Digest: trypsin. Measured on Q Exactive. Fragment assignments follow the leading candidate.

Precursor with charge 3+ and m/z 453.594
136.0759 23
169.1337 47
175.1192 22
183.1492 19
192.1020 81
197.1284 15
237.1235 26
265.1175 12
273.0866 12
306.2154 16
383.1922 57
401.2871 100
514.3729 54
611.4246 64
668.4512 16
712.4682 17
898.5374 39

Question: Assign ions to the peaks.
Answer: 175.1192 is y1 +R | 401.2871 is y3 +LI | 514.3729 is y4 +I | 611.4246 is y5 +P | 306.2154 is y5^2+ | 712.4682 is y6 +T | 898.5374 is y8 +AD | 265.1175 is b2 +YT | 237.1235 is a2 | 169.1337 is internal-PV-28 | 197.1284 is internal-PV | 383.1922 is internal-PVAD | 136.0759 is Y immonium

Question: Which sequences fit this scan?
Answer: YTPVADTPILIR
Estimated confidence: confident